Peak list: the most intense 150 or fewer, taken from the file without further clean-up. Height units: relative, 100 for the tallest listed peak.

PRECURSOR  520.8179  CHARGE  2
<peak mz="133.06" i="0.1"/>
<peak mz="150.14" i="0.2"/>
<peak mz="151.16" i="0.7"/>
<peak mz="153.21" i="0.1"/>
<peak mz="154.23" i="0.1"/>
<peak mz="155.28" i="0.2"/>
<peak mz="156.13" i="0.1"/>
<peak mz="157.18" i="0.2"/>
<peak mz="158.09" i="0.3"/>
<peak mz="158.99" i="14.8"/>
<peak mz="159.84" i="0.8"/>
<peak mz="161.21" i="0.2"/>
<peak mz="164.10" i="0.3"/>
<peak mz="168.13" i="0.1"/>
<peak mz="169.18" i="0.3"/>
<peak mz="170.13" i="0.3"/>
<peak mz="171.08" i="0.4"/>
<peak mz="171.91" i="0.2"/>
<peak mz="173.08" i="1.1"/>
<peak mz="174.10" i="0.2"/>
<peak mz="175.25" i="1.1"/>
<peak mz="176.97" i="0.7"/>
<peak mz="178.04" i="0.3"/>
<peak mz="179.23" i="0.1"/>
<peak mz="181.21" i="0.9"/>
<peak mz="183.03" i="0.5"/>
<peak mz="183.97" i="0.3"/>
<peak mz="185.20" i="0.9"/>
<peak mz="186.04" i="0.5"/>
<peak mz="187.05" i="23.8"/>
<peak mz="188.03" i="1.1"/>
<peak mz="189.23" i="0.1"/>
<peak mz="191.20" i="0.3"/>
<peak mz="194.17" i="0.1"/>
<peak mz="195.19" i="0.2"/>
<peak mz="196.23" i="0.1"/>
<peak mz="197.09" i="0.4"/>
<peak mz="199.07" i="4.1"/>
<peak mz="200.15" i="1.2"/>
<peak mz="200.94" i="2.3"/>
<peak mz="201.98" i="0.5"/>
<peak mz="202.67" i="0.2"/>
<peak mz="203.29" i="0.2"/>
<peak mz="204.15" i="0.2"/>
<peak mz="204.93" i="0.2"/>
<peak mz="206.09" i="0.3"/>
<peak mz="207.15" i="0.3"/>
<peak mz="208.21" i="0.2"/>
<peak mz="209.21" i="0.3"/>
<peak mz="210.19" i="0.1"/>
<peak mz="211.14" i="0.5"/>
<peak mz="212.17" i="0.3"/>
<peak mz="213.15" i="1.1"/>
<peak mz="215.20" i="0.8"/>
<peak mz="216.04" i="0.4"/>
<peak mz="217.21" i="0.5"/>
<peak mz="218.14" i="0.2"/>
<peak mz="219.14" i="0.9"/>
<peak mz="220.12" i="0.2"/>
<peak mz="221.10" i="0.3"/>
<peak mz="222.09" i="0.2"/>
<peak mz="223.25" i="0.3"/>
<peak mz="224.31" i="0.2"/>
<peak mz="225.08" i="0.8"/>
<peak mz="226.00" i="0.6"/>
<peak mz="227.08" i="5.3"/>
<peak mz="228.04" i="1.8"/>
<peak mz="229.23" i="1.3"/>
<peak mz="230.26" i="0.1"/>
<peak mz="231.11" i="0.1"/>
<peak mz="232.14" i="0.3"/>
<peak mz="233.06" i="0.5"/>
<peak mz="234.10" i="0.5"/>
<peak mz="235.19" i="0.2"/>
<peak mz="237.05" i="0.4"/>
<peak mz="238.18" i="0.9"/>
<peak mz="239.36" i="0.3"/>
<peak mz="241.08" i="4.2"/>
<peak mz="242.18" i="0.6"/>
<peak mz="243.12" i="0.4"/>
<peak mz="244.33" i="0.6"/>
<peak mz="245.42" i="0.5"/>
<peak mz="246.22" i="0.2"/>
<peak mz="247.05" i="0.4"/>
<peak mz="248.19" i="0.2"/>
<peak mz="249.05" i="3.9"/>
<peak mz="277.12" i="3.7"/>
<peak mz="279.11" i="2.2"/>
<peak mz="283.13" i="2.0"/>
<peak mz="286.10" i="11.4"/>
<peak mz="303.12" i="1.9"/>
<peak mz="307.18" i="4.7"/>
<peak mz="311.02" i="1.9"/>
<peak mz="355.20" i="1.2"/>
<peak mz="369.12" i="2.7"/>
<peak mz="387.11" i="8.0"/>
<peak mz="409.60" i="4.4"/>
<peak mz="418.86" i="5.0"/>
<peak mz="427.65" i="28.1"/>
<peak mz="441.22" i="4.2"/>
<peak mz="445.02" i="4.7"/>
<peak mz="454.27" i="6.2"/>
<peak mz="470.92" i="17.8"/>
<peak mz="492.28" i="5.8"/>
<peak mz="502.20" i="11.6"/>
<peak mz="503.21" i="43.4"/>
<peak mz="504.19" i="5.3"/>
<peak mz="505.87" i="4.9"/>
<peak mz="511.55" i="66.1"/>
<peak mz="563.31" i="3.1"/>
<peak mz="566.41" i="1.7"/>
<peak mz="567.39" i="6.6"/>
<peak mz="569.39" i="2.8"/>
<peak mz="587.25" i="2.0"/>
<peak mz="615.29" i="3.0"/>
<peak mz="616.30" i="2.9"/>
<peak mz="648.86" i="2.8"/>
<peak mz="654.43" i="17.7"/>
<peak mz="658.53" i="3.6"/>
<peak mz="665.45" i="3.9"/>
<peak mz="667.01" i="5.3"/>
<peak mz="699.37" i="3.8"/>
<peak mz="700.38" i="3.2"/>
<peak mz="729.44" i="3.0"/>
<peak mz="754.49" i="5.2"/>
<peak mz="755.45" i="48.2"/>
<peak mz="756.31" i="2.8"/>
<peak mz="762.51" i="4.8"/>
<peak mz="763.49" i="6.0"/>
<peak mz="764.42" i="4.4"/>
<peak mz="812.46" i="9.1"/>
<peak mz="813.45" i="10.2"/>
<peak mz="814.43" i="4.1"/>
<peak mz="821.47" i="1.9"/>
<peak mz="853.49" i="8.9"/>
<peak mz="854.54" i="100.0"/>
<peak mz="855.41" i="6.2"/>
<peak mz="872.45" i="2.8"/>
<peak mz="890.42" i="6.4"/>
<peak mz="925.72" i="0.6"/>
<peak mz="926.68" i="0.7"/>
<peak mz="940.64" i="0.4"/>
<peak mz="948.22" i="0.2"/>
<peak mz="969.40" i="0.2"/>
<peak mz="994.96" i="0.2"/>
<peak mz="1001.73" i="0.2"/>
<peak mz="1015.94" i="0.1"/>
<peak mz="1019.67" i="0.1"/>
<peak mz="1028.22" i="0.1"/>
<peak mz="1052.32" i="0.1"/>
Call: SVVTSIFGVK(+4)
Confidence: 99%
Modifications: a SILAC label on K10
Molecular formula: C48H77[2H]4N11O14
Monoisotopic mass: 1039.6216 Da
Explained intensity: 57%
Bond coverage: 7 of 9
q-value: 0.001
Protein match: Isoleucine--tRNA ligase, cytoplasmic (IARS1, P41252)
Species: Homo sapiens
Neutral mass: 1039.621 Da
Residues the ladder does not order: S1-V2, G8-V9
Peak identities: 158.99 = a2+, 187.05 = b2+, 286.10 = b3+, 307.18 = y3+, 387.11 = b4+, 427.65 = y8++, 454.27 = y4+, 511.55 = p-H2O++, 567.39 = y5+, 569.39 = b6-H2O+, 654.43 = y6+, 755.45 = y7+, 756.31 = y7+ M+1, 854.54 = y8+, 855.41 = y8+ M+1, 872.45 = b9-H2O+, 890.42 = b9+

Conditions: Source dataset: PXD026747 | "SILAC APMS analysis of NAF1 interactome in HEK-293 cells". Sample: Homo sapiens. Conditions of this sample: strain: Flp-In T-REx 293; material: cells; time: 3 h induction. Protease for the digest: trypsin. Spectra from LTQ Orbitrap Elite. Fragments were measured at unit resolution, so match them within 0.5 m/z.